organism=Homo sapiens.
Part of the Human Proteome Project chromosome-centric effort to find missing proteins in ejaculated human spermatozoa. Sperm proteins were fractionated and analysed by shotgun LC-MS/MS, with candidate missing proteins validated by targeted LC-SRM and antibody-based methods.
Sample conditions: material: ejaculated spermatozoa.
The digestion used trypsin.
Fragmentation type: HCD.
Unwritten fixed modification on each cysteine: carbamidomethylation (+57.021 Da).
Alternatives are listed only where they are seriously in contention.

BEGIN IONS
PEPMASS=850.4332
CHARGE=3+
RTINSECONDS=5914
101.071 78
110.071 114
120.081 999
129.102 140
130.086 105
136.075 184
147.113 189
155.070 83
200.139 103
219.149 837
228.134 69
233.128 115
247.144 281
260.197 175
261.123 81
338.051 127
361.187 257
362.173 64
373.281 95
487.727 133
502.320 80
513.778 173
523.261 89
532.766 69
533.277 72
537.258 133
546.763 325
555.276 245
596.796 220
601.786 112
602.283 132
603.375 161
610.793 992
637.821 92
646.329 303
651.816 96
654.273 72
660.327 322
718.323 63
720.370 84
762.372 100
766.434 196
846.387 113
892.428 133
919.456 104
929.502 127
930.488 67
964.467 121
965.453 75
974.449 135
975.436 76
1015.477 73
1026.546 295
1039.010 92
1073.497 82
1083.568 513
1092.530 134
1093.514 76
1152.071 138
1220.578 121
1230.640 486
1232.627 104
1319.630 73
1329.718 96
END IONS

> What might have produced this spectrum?
FVNLTHHN[Deamidated]QQVFGPYYTEILK (confidence 90%); FVNLTHHNQ[Deamidated]QVFGPYYTEILK (confidence 5%)
Localization is not certain.

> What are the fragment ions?
120.081	imm F
610.793	b10++
219.149	a2+
1083.568	y9+
1230.640	y10+
546.763	b9++
660.327	b11++
1026.546	y8+
247.144	b2+
361.187	b3+
766.434	y6+
147.113	y1+
136.075	imm Y
260.197	y2+
513.778	y8++
603.375	y5+
129.102	y1-H2O+
1152.071	y19++
1092.530	b9+
892.428	b15++
602.283	b10-NH3++
929.502	y7+
964.467	b8+
1220.578	b10+
233.128	int. PY-CO
110.071	imm H
601.786	b10-H2O++
130.086	y1-NH3+
919.456	y15++
200.139	int. NL-CO
762.372	b13++
651.816	b11-NH3++
1329.718	y11+
373.281	y3+
261.123	int. PY
502.320	y4+
101.071	imm Q
965.453	b16-NH3++
1015.477	b17-H2O++
654.273	int. PYYTE
228.134	int. NL

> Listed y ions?
y1, y2, y3, y4, y5, y6, y7, y8, y9, y10, y11, y15 and y19.

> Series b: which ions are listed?
b2, b3, b8, b9, b10, b11, b13 and b15.

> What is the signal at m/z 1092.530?
The ion b9+ gives the peak at m/z 1092.530; it corresponds to the first 9 residues (FVNLTHHNQ), charge 1+.

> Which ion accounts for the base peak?
The peak at m/z 120.081 belongs to imm F, i.e. the immonium ion of phenylalanine.